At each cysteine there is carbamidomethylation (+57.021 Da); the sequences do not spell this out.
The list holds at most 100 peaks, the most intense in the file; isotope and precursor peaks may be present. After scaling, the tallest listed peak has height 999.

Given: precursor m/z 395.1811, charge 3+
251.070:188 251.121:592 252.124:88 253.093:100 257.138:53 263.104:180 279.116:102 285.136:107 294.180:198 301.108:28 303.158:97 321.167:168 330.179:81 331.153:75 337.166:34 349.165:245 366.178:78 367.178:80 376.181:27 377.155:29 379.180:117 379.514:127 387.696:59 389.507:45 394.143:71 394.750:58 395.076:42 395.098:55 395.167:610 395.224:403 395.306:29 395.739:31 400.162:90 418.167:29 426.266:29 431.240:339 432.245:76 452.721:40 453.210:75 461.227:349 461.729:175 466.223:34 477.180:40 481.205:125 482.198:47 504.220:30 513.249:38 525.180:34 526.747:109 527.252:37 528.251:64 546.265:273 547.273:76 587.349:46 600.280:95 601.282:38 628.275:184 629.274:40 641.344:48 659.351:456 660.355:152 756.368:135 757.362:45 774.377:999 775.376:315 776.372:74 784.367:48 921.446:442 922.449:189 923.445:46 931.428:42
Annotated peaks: int. MF-CO at 251.121 | int. MF-CO isotope at 252.124 | int. DH at 253.093 | int. HF-CO at 257.138 | int. FD at 263.104 | int. MF at 279.116 | int. HF at 285.136 | y2 at 294.180 | y5^2 at 330.179 | int. IDH at 366.178 | y6-NH3^2 at 379.180 | y6^2 at 387.696 | precursor-NH3^3 at 389.507 | int. MFD at 394.143 | int. DHF at 400.162 | y3 at 431.240 | y3 isotope at 432.245 | y7^2 at 461.227 | y7^2 isotope at 461.729 | int. DIDH at 481.205 | int. IDHF at 513.249 | b4 at 525.180 | y8^2 at 526.747 | y8^2 isotope at 527.252 | y4-H2O at 528.251 | y4 at 546.265 | y4 isotope at 547.273 | y5-H2O at 641.344 | y5 at 659.351 | y5 isotope at 660.355 | y6-H2O at 756.368 | y6 at 774.377 | y6 isotope at 775.376 | y6 2nd isotope at 776.372 | y7 at 921.446 | y7 isotope at 922.449 | y7 2nd isotope at 923.445
Top candidate: MMFDIDHFK [high, 99%]
Calculated monoisotopic mass: 1182.5202 Da
Matched intensity: 67%
Bonds covered: 7 of 8
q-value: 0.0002
Source protein: diguanylate cyclase (MXAN_1525, Q1DC46)
Protein positions: 229-237
Organism: Myxococcus xanthus
Peptide ends: one end was not made by the enzyme

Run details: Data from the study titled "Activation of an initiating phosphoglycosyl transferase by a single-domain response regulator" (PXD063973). Organism of origin: Myxococcus xanthus DK 1622. The sample: strain: DK1622 background; material: cells. Cleavage enzyme: trypsin. Instrument: Orbitrap Exploris 480 (fragmentation by HCD).